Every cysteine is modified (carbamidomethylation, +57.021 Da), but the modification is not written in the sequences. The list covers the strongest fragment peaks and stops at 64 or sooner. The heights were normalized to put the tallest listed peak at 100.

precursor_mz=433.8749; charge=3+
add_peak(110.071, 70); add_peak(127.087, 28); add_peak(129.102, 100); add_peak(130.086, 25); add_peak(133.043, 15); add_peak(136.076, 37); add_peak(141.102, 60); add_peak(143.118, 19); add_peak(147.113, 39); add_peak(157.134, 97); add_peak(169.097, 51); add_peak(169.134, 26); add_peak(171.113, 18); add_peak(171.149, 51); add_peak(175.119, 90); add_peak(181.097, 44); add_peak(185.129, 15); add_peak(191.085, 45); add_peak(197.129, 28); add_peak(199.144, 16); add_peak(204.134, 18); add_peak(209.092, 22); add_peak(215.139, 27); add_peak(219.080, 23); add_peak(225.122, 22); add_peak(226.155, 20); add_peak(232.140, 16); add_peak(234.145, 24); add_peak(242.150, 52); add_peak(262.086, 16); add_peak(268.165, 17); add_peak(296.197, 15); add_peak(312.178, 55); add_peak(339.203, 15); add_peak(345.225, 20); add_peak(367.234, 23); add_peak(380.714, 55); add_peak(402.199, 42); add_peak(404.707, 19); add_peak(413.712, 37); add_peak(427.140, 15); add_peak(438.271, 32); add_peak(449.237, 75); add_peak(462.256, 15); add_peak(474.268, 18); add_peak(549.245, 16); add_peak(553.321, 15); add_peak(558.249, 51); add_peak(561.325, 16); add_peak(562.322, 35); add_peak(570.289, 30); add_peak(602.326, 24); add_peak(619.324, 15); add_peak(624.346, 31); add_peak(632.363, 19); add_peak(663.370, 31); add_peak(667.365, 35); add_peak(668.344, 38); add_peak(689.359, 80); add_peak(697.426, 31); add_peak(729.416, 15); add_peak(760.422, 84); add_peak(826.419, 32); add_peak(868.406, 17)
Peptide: ALCEHSQEIGR
Chance of being right: 99%
Mods: only the fixed ones; Elemental formula: C52H86N18O19S; Theoretical neutral mass: 1298.6037 Da; Share of listed intensity explained: 28%; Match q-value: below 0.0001; Source protein: HTH-type DNA-binding domain-containing acetyltransferase (SMUL_0912, A0AA86AKL7); Protein positions: 95-105; Measured neutral mass: 1298.603 Da
Annotated peaks:
- Imm-H, 110.071
- Imm-C(cam), 133.043
- a2, 157.134
- y1, 175.119
- b2, 185.129
- y2, 232.140
- y3, 345.225
- y7-H2O^2, 404.707
- y7^2, 413.712
- int. CEH, 427.140
- y4, 474.268
- y9-H2O^2, 549.245
- y9^2, 558.249
- y5, 602.326
- y6, 689.359
- y7, 826.419
Probably mixed in: MAM[Oxidation]STPTIHHR [z=3] - y2 312.178, y3 449.237, y4 562.322, y5 663.370, y6 760.422

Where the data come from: Species in the dataset: Sulfurospirillum multivorans and Sulfurospirillum cavolei NBRC 109482. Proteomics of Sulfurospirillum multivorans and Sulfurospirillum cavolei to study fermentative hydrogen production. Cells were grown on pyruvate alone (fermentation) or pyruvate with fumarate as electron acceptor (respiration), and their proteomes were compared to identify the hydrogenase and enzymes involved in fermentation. Recorded for this sample: material: cells; extract: crude extract, short SDS gel cleanup. Enzymatic digestion was performed using trypsin. Spectra from Orbitrap Fusion, fragmentation method HCD.